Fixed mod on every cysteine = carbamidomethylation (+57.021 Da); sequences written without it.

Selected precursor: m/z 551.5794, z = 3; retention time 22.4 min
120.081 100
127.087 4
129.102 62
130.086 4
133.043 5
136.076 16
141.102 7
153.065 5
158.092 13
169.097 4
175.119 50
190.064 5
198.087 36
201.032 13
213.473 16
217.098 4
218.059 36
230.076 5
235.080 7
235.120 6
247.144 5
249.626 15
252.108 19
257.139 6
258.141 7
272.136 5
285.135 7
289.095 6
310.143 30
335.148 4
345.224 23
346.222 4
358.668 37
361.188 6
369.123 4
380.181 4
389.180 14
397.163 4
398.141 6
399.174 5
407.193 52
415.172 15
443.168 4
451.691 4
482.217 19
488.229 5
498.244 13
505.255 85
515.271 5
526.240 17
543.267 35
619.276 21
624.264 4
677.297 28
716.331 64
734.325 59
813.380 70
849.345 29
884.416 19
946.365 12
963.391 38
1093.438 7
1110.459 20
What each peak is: 120.081 = imm. F | 133.043 = imm. C(cam) | 136.076 = imm. Y | 158.092 = y1-17 | 175.119 = y1 | 190.064 = internal-CG-28 | 218.059 = internal-CG | 230.076 = internal-ND | 252.108 = internal-NH | 257.139 = internal-HF-28 | 272.136 = b4^2 | 285.135 = internal-HF | 345.224 = y3 | 389.180 = b3-17 | 399.174 = internal-NHF | 415.172 = internal-YNH | 451.691 = b7-17^2 | 488.229 = y4-17 | 505.255 = y4 | 515.271 = a4 | 526.240 = b4-17 | 543.267 = b4 | 624.264 = y11^2 | 677.297 = y6 | 734.325 = y7 | 849.345 = y8 | 946.365 = y9-17 | 963.391 = y9 | 1093.438 = y10-17 | 1110.459 = y10
Best candidate: KYNHFNDGGDCGLR (prob. 99%)
PTMs: only the fixed ones; Chemical formula: C69H101N23O23S; Share of listed intensity explained: 54%; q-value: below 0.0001; Source protein: Large ribosomal subunit protein uL30 (DPMN_069956, A0A9D3Z553); Residues: 219-232; Measured neutral mass: 1651.716 Da

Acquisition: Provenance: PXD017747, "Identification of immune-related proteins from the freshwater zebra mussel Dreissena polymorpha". The material is from Dreissena polymorpha. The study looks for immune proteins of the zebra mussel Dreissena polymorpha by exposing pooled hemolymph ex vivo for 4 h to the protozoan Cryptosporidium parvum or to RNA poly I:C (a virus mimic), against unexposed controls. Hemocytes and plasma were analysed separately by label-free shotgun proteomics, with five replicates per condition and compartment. The enzyme used for digestion was trypsin. Instrument: Q Exactive HF.